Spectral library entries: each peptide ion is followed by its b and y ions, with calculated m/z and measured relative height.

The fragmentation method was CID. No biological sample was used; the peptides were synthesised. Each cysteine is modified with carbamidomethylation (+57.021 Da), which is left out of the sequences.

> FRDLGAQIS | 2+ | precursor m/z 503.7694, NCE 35
#1 219.1339=70 <y2>
#2 304.1768=10 <b2>
#3 347.1925=30 <y3>
#4 394.7061=150 <b7++>
#5 419.2037=10 <b3>
#6 451.2481=999 <b8++>
#7 475.2511=30 <y5>
#8 532.2878=30 <b4>
#9 589.3093=20 <b5>
#10 660.3464=70 <b6>
#11 788.4050=340 <b7>
#12 901.4890=20 <b8>

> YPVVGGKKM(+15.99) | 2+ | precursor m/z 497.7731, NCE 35
#1 166.0532=20 <y1>
#2 261.1234=180 <b2>
#3 268.6467=20 <y5++>
#4 294.1482=60 <y2>
#5 318.1809=40 <y6++>
#6 351.2027=40 <b7++>
#7 360.1918=240 <b3>
#8 367.7151=280 <y7++>
#9 415.2502=100 <b8++>
#10 416.2415=939 <y8++>
#11 422.2432=100 <y3>
#12 459.2602=380 <b4>
#13 479.2646=999 <y4>
#14 516.2817=40 <b5>
#15 536.2861=759 <y5>
#16 635.3545=639 <y6>
#17 701.3981=20 <b7>
#18 734.4229=440 <y7>
#19 829.4930=100 <b8>
#20 831.4757=40 <y8>

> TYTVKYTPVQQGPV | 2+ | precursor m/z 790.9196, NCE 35
#1 272.1605=40 <y3>
#2 366.1660=30 <b3>
#3 400.2191=90 <y4>
#4 465.2344=40 <b4>
#5 527.2844=10 <b9++>
#6 528.2776=150 <y5>
#7 558.8060=10 <y10++>
#8 591.3137=20 <b10++>
#9 593.3293=90 <b5>
#10 608.3402=40 <y11++>
#11 627.3461=40 <y6>
#12 655.3430=80 <b11++>
#13 658.8641=70 <y12++>
#14 683.8537=90 <b12++>
#15 724.3988=989 <y7>
#16 732.3801=100 <b13++>
#17 740.3958=40 <y13++>
#18 756.3926=150 <b6>
#19 825.4465=100 <y8>
#20 857.4404=999 <b7>
#21 988.5098=110 <y9>
#22 1053.5615=290 <b9>
#23 1116.6047=110 <y10>
#24 1181.6201=230 <b10>
#25 1215.6732=30 <y11>
#26 1309.6787=180 <b11>
#27 1316.7208=30 <y12>
#28 1366.7002=170 <b12>

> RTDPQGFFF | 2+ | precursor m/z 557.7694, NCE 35
#1 166.0863=50 <y1>
#2 258.1561=10 <b2>
#3 313.1547=689 <y2>
#4 373.1830=70 <b3>
#5 401.6957=130 <b7++>
#6 460.2231=50 <y3>
#7 470.2358=10 <b4>
#8 475.2299=789 <b8++>
#9 517.2446=90 <y4>
#10 598.2944=120 <b5>
#11 655.3158=70 <b6>
#12 742.3559=60 <y6>
#13 802.3842=999 <b7>
#14 949.4526=310 <b8>

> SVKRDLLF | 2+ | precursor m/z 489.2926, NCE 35
#1 166.0863=240 <y1>
#2 187.1077=140 <b2>
#3 236.1555=40 <b4++>
#4 279.1703=150 <y2>
#5 332.1949=20 <y5++>
#6 350.2110=120 <b6++>
#7 392.2544=70 <y3>
#8 396.2423=430 <y6++>
#9 406.7531=999 <b7++>
#10 445.7766=90 <y7++>
#11 471.3038=420 <b4>
#12 507.2813=30 <y4>
#13 586.3307=190 <b5>
#14 663.3824=100 <y5>
#15 699.4148=280 <b6>
#16 791.4774=220 <y6>
#17 812.4988=360 <b7>

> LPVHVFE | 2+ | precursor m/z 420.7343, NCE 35
#1 148.0604=290 <y1>
#2 211.1441=70 <b2>
#3 273.6736=10 <b5++>
#4 295.1288=460 <y2>
#5 310.2125=10 <b3>
#6 347.2078=210 <b6++>
#7 364.1923=999 <y6++>
#8 394.1973=50 <y3>
#9 447.2714=100 <b4>
#10 531.2562=50 <y4>
#11 546.3398=440 <b5>
#12 630.3246=270 <y5>
#13 693.4083=689 <b6>
#14 727.3774=559 <y6>

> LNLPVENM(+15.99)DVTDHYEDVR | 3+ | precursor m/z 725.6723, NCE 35
#1 228.1343=40 <b2>
#2 274.1874=50 <y2>
#3 341.2183=50 <b3>
#4 698.2959=10 <y11++>
#5 755.3174=30 <y12++>
#6 819.8387=40 <y13++>
#7 869.3729=50 <y14++>
#8 917.8992=999 <y15++>
#9 951.4147=160 <b16++>
#10 974.4413=160 <y16++>
#11 1031.4628=20 <y17++>

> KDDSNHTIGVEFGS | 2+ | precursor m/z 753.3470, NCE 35
#1 244.1292=30 <b2>
#2 310.1397=70 <y3>
#3 359.1561=80 <b3>
#4 399.6725=20 <b7++>
#5 439.1823=110 <y4>
#6 446.1881=20 <b4>
#7 456.2145=10 <b8++>
#8 484.7253=20 <b9++>
#9 534.2595=140 <b10++>
#10 538.2507=20 <y5>
#11 560.2311=40 <b5>
#12 595.2722=160 <y6>
#13 598.7808=689 <b11++>
#14 672.3149=999 <b12++>
#15 689.2995=20 <y13++>
#16 697.2900=250 <b6>
#17 700.8257=899 <b13++>
#18 708.3563=180 <y7>
#19 798.3376=210 <b7>
#20 809.4039=120 <y8>
#21 911.4218=819 <b8>
#22 946.4629=80 <y9>
#23 968.4432=100 <b9>
#24 1060.5059=30 <y10>
#25 1067.5116=719 <b10>
#26 1147.5378=110 <y11>
#27 1196.5542=290 <b11>
#28 1262.5648=70 <y12>
#29 1377.5917=70 <y13>

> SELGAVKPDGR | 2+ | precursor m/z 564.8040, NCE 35
#1 175.1190=20 <y1>
#2 217.0819=110 <b2>
#3 232.1404=949 <y2>
#4 286.6612=10 <y5++>
#5 330.1660=50 <b3>
#6 336.1954=10 <y6++>
#7 347.1674=40 <y3>
#8 371.7140=40 <y7++>
#9 387.1874=30 <b4>
#10 400.2247=280 <y8++>
#11 444.2201=549 <y4>
#12 456.7667=999 <y9++>
#13 458.2245=140 <b5>
#14 521.2880=60 <y10++>
#15 557.2930=30 <b6>
#16 572.3151=340 <y5>
#17 671.3835=420 <y6>
#18 685.3879=20 <b7>
#19 742.4206=130 <y7>
#20 782.4407=20 <b8>
#21 799.4421=340 <y8>
#22 897.4677=999 <b9>
#23 912.5261=90 <y9>